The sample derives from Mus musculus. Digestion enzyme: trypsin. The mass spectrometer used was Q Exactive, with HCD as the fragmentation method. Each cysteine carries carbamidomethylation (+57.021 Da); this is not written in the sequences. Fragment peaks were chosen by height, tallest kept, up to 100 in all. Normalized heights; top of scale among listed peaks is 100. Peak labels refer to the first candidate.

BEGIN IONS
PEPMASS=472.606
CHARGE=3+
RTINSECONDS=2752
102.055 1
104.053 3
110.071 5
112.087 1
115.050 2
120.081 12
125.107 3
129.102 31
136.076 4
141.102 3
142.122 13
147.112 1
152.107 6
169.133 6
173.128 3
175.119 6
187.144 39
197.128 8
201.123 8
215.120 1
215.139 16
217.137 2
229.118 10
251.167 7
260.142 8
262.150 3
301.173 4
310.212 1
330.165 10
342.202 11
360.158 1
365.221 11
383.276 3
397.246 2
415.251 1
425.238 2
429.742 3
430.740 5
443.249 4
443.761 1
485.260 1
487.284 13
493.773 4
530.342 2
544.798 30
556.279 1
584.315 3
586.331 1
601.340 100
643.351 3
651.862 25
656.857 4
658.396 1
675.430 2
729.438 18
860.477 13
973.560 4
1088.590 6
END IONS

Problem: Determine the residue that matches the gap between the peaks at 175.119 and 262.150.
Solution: The interval measures 87.031 and matches serine (S), residue mass 87.032.

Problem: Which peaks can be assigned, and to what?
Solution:
m/z 175.119: y_1
m/z 262.150: y_2
m/z 601.340: y_4
m/z 301.173: y_4++
m/z 729.438: y_5
m/z 365.221: y_5++
m/z 860.477: y_6
m/z 430.740: y_6++
m/z 973.560: y_7
m/z 487.284: y_7++
m/z 1088.590: y_8
m/z 544.798: y_8++
m/z 651.862: y_10++
m/z 215.139: b_2
m/z 443.249: b_4
m/z 584.315: y_4-NH3
m/z 643.351: y_10-NH3++
m/z 197.128: b_2-H2O
m/z 310.212: b_3-H2O
m/z 425.238: b_4-H2O
m/z 187.144: a_2
m/z 415.251: a_4
m/z 201.123: internal LD-CO
m/z 229.118: internal LD
m/z 260.142: internal MK
m/z 330.165: internal TLD
m/z 342.202: internal LDL
m/z 360.158: internal DLM
m/z 104.053: imm M
m/z 112.087: imm R-NH3

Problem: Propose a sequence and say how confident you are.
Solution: LTLDLMKPK[GG]SR - 99%

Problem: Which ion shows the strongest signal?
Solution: Identity of m/z 601.340: y_4 - the last 4 residues (PKSR), charge 1+.

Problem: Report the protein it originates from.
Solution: Ankyrin repeat domain-containing protein 13A (Ankrd13a, Q80UP5), residues 211 to 221.

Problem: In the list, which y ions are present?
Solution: y1, y2, y4, y5, y6, y7, y8 and y10.